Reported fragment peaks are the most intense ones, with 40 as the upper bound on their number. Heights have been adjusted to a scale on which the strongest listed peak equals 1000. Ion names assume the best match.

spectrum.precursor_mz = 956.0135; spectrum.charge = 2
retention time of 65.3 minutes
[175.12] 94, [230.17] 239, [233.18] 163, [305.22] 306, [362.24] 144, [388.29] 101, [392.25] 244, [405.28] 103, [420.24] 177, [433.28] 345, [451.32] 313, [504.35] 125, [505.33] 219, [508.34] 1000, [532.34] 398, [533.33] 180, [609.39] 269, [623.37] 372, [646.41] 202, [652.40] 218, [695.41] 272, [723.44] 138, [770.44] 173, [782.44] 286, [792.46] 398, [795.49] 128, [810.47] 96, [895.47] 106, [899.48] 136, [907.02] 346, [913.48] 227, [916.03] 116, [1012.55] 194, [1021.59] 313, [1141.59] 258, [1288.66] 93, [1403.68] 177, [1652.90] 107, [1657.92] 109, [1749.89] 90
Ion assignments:
* 305.22 = intact tag
* 362.24 = b_1
* 405.28 = a_2
* 433.28 = b_2
* 451.32 = y_1
* 504.35 = a_3
* 508.34 = y_2
* 532.34 = b_3
* 623.37 = y_3
* 695.41 = b_4
* 770.44 = y_4
* 782.44 = b_5
* 895.47 = b_6-H2O
* 899.48 = y_5
* 913.48 = b_6
* 1012.55 = b_7
* 1141.59 = b_8
* 1288.66 = b_9
* 1403.68 = b_10
Suggested sequence: (+304.21)-GAVYSMVEFN(+0.98)GK(+304.21)
Posterior probability: 0.99
Mods: a TMTpro tag on the N-terminus, deamidation on N10 and a TMTpro tag on K12 | Calculated mass: 1910.0105 Da | Precursor mass error: +1.0 ppm | Explained intensity: 56% | Bonds covered: 11 of 11 | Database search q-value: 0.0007 | Protein: DNA damage-binding protein 1 (DDB1, Q16531) | Protein positions: 868-879 | Observed mass: 1910.012 Da | Order not fixed by the main ion series: none

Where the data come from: The analysed material came from Homo sapiens. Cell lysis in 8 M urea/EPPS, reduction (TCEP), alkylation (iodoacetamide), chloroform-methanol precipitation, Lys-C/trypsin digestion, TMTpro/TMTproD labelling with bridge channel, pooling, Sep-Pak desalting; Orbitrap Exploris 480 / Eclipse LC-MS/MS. Sample details: material: cells. Proteins were subjected to digestion with trypsin. The spectra were recorded with HCD fragmentation.